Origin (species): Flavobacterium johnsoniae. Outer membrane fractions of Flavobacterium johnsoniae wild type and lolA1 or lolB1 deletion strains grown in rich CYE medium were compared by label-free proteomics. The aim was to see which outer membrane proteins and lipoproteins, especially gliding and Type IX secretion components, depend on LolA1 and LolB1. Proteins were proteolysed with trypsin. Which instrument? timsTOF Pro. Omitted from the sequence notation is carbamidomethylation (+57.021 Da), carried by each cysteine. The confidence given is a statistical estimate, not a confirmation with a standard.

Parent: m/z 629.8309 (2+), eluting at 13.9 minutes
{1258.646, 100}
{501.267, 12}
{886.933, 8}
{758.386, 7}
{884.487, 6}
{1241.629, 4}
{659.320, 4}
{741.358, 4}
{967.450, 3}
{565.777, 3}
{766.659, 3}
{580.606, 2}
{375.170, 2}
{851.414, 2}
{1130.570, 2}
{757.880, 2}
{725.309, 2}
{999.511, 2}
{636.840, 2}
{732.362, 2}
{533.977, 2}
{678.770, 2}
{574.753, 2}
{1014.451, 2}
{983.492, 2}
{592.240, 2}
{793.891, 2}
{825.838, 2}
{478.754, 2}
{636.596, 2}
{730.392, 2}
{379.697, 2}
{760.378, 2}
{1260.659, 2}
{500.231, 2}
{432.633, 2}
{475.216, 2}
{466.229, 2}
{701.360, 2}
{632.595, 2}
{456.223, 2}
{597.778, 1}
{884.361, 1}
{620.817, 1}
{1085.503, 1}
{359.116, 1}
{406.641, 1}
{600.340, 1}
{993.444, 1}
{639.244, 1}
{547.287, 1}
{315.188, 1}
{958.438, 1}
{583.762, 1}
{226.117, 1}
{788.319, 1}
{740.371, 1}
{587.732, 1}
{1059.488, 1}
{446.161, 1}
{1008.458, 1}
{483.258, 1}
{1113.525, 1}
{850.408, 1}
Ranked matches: {"KMN(+0.98)GQVVPQEK": "confident"}
Formula: C53H91N15O18S; Mass error: +6.8 ppm; Intensity explained: 64%; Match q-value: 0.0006; Taxon: Flavobacterium johnsoniae; Measured neutral mass: 1257.647 Da; Order not fixed by the main ion series: G4-V6, P8-Q9, E10-K11
Ion assignments:
- precursor+, 1258.646
- y4+, 501.267
- b7+, 758.386
- y8+, 884.487
- b6+, 659.320
- b7-NH3+, 741.358
- y10++, 565.777
- b3+, 375.170
- y9+, 999.511
- b9+, 983.492
- a7+, 730.392
- b7++, 379.697
- precursor-H2O++, 620.817
- y5+, 600.340
- b7-H2O+, 740.371
- y4-H2O+, 483.258
- y10-NH3+, 1113.525